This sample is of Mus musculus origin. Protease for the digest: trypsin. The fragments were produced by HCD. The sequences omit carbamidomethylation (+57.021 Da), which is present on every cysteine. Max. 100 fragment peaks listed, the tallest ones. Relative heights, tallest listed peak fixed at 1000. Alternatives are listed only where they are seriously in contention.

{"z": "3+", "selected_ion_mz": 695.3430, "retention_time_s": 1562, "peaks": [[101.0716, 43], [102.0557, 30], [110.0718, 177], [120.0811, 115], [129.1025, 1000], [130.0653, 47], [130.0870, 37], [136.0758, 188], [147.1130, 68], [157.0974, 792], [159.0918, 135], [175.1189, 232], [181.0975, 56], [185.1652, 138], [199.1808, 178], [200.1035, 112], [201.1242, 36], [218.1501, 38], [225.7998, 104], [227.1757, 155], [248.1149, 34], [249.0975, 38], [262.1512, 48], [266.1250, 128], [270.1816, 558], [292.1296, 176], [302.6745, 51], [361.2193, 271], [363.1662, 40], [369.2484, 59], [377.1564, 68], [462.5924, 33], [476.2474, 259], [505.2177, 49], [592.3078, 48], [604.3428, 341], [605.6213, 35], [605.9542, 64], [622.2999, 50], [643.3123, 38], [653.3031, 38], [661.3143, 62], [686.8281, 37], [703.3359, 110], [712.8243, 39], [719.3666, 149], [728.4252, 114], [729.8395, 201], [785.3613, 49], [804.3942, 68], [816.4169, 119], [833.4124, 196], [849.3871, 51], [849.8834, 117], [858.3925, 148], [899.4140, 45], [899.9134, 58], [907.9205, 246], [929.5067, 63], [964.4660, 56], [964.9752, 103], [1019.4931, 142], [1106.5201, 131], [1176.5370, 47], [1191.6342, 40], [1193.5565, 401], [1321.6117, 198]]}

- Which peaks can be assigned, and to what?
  [(175.1189, "y1 +R"), (262.1512, "y2 +S"), (361.2193, "y3 +V"), (476.2474, "y4 +D"), (604.3428, "y5 +K"), (302.6745, "y5++"), (719.3666, "y6 +D"), (833.4124, "y7 +N"), (1019.4931, "y8 +W"), (1106.5201, "y9 +S"), (1193.5565, "y10 +S"), (1321.6117, "y11 +Q"), (661.3143, "y11++"), (729.8395, "y12++ +H"), (858.3925, "y14++ +EQ"), (907.9205, "y15++ +V"), (605.6213, "y15+++"), (964.4660, "y16++ +L"), (643.3123, "y16+++"), (157.0974, "b1 +(+43.01)-I"), (270.1816, "b2 +L"), (369.2484, "b3 +V"), (1176.5370, "y10-NH3"), (785.3613, "y13-NH3++"), (849.3871, "y14-H2O++"), (849.8834, "y14-NH3++"), (899.4140, "y15-NH3++"), (129.1025, "a1"), (266.1250, "internal QH"), (101.0716, "imm(Q)"), (102.0557, "imm(E)"), (110.0718, "imm(H)"), (159.0918, "imm(W)"), (605.9542, "y15+++ M+1"), (899.9134, "y15-NH3++ M+1"), (964.9752, "y16++ M+1")]

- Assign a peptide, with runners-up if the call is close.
  (+43.01)-ILVEQHQSSWNDKDVSR, probability 0.90